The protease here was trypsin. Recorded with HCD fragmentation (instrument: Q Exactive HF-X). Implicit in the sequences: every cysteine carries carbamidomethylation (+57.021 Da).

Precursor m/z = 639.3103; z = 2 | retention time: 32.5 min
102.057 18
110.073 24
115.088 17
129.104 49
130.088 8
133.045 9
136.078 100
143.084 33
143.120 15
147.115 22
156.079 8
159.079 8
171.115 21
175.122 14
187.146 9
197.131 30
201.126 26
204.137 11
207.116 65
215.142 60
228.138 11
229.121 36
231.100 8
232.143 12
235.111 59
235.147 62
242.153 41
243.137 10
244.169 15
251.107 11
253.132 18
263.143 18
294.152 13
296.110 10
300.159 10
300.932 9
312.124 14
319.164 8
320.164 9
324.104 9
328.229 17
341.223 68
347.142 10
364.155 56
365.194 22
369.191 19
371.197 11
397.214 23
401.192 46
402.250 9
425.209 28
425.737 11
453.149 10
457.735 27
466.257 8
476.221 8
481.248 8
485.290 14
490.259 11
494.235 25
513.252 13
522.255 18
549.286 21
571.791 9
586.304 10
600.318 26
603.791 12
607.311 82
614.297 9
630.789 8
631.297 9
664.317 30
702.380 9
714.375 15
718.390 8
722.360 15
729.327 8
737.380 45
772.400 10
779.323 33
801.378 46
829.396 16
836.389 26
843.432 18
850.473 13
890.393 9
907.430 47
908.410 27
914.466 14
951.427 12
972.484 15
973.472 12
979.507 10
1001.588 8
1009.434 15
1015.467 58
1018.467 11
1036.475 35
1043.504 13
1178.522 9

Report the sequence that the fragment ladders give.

Precursor at m/z 639.3103 and 2+, hence neutral mass 1276.606 Da.

y ladder, read from the C-terminal end, beginning with water plus a proton (19.018):
y1 175.122: +156.104 = R
y2 232.143: +57.021 = G
y4 402.250: +170.107 = a gap consistent with A + V, or G + L/I
y5 549.286: +147.036 = M(+15.99)
y6 664.317: +115.031 = D
y7 801.378: +137.061 = H
y8 914.466: +113.088 = L/I
y9 1043.504: +129.038 = E
Whole peptide (MH+) minus the last y ion: 234.11 = a gap consistent with A + Y, or F + S, or H + P

b ions in order from the N-terminus, measured from a proton (1.007):
b2 235.111: +234.104 = a gap consistent with A + Y, or F + S, or H + P
b3 364.155: +129.044 = E
b5 614.297: +250.142 = a gap consistent with H + L/I
b6 729.327: +115.030 = D

These steps get as far as (234.104 Da)ELHDM[+15.9949](170.107 Da)GR, leaving the gaps open. L = Leu or Ile.

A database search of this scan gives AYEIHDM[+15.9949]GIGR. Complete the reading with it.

234.104 = AY (calculated 234.100)
170.107 = GI (calculated 170.106)
Peptide mass: 1276.587 Da (calculated).

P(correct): 0.99
Assignments: Imm-Y = 136.078 | precursor-CH4SO++ = 607.311 | a2 = 207.116 | b2 = 235.111 | b3 = 364.155 | y7 = 801.378 | y7++ = 401.192 | y7-CH4SO = 737.380 | y6 = 664.317 | y8++ = 457.735 | y6-CH4SO = 600.318 | Imm-H = 110.073 | y5 = 549.286 | y7-CH4SO++ = 369.191 | Imm-E = 102.057 | y9++ = 522.255 | y8 = 914.466 | y1 = 175.122 | y5-CH4SO = 485.290 | y9-H2O++ = 513.252 | y9 = 1043.504 | y10++ = 603.791 | y2 = 232.143 | y8-CH4SO++ = 425.737 | int(GIG) = 228.138 | y9-CH4SO++ = 490.259 | y9-CH4SO = 979.507 | a5 = 586.304 | b5 = 614.297 | y4 = 402.250 | y10-CH4SO++ = 571.791 | b6 = 729.327 | precursor-NH3++ = 630.789